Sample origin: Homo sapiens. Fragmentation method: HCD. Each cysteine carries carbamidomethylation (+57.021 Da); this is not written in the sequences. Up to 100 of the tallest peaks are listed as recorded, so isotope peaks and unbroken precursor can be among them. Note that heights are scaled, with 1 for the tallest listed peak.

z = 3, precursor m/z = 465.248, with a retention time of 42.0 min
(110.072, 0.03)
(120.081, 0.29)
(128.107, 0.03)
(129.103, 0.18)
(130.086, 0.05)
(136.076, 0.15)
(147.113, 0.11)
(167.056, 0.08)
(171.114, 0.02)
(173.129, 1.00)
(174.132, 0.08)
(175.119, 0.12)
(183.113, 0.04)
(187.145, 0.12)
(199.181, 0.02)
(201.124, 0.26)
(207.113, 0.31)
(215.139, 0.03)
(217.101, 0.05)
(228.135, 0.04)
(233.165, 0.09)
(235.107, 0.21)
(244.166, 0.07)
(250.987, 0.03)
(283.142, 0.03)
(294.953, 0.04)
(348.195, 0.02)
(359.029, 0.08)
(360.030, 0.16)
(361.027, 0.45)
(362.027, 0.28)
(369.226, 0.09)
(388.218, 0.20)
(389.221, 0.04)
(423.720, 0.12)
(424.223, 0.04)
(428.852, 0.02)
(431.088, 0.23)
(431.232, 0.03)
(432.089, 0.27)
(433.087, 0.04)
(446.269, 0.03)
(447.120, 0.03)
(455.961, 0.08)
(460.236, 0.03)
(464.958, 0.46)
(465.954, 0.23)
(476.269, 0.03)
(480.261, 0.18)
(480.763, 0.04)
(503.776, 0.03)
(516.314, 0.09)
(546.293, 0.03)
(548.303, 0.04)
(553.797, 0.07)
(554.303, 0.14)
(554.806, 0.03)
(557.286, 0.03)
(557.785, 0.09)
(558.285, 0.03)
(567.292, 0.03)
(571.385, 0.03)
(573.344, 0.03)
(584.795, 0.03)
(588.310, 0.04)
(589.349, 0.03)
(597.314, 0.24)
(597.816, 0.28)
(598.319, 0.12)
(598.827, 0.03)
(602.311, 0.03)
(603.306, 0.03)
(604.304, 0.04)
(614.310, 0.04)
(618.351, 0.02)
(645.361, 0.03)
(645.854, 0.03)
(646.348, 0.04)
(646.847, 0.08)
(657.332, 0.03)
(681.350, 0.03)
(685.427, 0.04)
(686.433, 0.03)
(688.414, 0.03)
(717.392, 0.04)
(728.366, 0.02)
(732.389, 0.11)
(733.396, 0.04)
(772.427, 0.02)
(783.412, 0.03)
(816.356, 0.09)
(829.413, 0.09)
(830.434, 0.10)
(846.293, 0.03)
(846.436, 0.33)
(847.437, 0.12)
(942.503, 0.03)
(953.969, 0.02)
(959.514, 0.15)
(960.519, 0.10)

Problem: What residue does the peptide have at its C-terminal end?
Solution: Residue: lysine (K).

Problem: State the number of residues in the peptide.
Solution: Residues: 13.

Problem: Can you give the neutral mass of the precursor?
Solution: The expression (m/z − 1.00728) × 3 evaluates to 1392.722 Da.

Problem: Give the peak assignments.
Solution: 147.113 (y1 +K) | 388.218 (y4 +PSG) | 516.314 (y5 +K) | 645.361 (y6 +E) | 732.389 (y7 +S) | 846.436 (y8 +N) | 423.720 (y8^2) | 959.514 (y9 +I) | 480.261 (y9^2) | 553.797 (y10^2 +F) | 597.314 (y11^2 +S) | 201.124 (b2 +SL) | 548.303 (b5 +SFI) | 129.103 (y1-H2O) | 130.086 (y1-NH3) | 829.413 (y8-NH3) | 588.310 (y11-H2O^2) | 183.113 (b2-H2O) | 173.129 (a2) | 207.113 (internal-SF-CO) | 228.135 (internal-IN) | 235.107 (internal-SF) | 120.081 (imm. F) | 174.132 (a2+i) | 389.221 (y4+i) | 424.223 (y8^2+i) | 480.763 (y9^2+i) | 597.816 (y11^2+i) | 598.319 (y11^2+2i) | 733.396 (y7+i) | 847.437 (y8+i) | 960.519 (y9+i)

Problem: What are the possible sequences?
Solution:
  SLSFINSEKPSGK 99%